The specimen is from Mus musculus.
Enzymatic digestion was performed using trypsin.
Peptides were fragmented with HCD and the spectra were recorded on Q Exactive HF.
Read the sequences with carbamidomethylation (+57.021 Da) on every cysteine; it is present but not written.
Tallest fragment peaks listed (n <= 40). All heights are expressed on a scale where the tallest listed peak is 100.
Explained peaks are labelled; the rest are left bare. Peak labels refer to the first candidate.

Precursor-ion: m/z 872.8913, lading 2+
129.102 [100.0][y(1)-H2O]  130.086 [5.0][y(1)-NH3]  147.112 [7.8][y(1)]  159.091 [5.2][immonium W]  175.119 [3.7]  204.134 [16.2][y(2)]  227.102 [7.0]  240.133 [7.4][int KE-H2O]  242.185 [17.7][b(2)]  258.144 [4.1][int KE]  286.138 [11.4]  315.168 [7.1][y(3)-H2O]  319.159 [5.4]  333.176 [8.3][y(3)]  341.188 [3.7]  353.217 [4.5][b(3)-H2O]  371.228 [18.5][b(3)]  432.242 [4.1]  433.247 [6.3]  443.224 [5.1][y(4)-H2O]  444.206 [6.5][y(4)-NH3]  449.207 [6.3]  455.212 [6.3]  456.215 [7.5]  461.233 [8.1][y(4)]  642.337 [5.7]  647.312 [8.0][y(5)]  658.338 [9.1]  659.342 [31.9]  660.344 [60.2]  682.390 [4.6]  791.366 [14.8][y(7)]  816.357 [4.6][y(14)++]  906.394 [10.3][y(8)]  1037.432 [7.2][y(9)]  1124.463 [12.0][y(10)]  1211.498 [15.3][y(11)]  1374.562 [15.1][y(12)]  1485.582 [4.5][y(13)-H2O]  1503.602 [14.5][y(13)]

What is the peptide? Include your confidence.
LKEYSSMDGSWQEGK
Confidence: 99%
Other possibilities: n/a